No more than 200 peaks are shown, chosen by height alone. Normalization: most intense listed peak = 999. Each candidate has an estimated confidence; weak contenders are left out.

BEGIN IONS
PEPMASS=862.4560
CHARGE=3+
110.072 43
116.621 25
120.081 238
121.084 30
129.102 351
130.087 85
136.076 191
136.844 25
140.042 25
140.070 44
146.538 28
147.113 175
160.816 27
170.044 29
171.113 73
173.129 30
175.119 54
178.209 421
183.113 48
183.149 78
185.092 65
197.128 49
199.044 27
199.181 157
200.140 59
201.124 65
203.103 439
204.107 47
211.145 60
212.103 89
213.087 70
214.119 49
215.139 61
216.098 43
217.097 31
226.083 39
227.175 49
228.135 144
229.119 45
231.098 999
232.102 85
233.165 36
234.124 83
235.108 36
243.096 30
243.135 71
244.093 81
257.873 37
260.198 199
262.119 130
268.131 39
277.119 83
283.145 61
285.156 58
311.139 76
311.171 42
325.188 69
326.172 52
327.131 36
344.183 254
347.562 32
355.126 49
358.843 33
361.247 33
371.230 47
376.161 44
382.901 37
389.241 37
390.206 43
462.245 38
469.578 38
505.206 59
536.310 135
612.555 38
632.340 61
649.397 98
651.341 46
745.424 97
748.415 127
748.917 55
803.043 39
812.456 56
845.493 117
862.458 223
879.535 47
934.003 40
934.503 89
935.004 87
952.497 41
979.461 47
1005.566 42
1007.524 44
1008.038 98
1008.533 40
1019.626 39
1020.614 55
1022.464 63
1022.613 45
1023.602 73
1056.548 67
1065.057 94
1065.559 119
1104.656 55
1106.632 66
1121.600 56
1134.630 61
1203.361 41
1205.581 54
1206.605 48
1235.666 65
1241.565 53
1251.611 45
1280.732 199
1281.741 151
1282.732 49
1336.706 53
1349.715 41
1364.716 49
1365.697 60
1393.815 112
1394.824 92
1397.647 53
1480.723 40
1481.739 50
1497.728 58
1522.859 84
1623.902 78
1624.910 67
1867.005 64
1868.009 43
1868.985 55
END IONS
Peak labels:
- 120.081: imm. F
- 121.084: imm. F isotope
- 129.102: y1-H2O
- 130.087: y1-NH3
- 147.113: y1
- 171.113: internal LG
- 199.181: internal II-CO
- 201.124: internal IN[+0.9840]-CO
- 203.103: a2
- 204.107: a2 isotope
- 213.087: b2-H2O
- 215.139: internal EI-CO
- 216.098: internal NE-CO
- 226.083: internal NE-H2O
- 227.175: internal II
- 228.135: internal LGG
- 229.119: internal IN[+0.9840]
- 231.098: b2
- 232.102: b2 isotope
- 234.124: internal FN-CO
- 243.135: internal EI
- 244.093: internal NE
- 260.198: y2
- 262.119: internal FN
- 277.119: internal FE
- 326.172: b3-H2O
- 344.183: b3
- 371.230: y3-H2O
- 389.241: y3
- 390.206: internal IFE
- 536.310: y4
- 649.397: y5
- 812.456: y14++
- 862.458: prec+++
- 934.003: y16++
- 934.503: y16++ isotope
- 935.004: y16++ 2nd isotope
- 1007.524: y17++
- 1008.038: y17++ isotope
- 1008.533: y17++ 2nd isotope
- 1019.626: y8
- 1056.548: y18-NH3++
- 1065.057: y18++
- 1065.559: y18++ isotope
- 1121.600: y19++
- 1280.732: y11
- 1281.741: y11 isotope
- 1282.732: y11 2nd isotope
- 1393.815: y12
- 1394.824: y12 isotope
- 1522.859: y13
- 1623.902: y14
- 1624.910: y14 isotope
- 1867.005: y16
- 1868.009: y16 isotope
- 1868.985: y16 2nd isotope
Best match: TEIIN[+0.9840]FNETELGGFKEIIFEIK
Confidence in the match: weak, 50%
Alternatives: TEIINFNETELGGFKEIIFEIK with an M+1 precursor [very weak, 35%]; TEIINFN[+0.9840]ETELGGFKEIIFEIK [very weak, 15%]
Precursor neutral mass: 2584.346 Da

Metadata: Taxon: Borreliella burgdorferi. Sample details: run type: fraction series; strain: B31-5A4; extract: total proteome, high pH reversed-phase fractionation; fraction: fraction 5.